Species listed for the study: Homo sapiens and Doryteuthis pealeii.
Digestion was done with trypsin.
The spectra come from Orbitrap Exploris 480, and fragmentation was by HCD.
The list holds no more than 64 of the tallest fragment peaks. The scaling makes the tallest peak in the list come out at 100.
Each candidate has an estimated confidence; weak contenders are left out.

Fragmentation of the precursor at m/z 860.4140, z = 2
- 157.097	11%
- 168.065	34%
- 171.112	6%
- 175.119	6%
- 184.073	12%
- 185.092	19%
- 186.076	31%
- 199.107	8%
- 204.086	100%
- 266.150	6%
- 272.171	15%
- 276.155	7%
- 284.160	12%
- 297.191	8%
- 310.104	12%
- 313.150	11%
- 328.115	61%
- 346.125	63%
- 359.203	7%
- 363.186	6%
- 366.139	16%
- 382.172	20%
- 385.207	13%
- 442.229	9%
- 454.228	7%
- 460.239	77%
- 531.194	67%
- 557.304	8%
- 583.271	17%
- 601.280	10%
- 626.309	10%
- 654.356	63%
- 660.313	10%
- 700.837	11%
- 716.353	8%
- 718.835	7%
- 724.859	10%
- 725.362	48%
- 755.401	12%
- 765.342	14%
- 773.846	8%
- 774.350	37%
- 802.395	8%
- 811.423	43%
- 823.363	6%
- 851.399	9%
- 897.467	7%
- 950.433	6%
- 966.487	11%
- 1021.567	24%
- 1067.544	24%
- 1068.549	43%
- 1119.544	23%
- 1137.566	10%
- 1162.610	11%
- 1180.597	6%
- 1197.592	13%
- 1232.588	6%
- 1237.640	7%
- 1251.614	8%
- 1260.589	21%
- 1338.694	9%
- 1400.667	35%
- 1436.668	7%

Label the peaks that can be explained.
a2 157.10
b2 185.09
b3-H2O 266.15
y2 276.16
b3 284.16
int PAK 297.19
y3 363.19
b4 385.21
y4-H2O 442.23
b5-H2O 454.23
y4 460.24
b6-H2O 583.27
b6 601.28
int PAKS(ph)PV 660.31
y13²⁺ 718.84
parent-H3PO4²⁺ 811.42
y7 823.36
parent-H2O²⁺ 851.40
b9 897.47
b10-H3PO4 966.49
y10-H3PO4 1021.57
y10 1119.54
b12-H3PO4 1162.61
a12 1232.59
y12-H3PO4 1237.64
b12 1260.59
y13-H3PO4 1338.69
y13 1436.67

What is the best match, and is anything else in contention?
SPVTSEPAKS(ph)PVPSEK
ID confidence: 0.99
Other possibilities: n/a

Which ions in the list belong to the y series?
y2, y3, y4, y7, y10 and y13.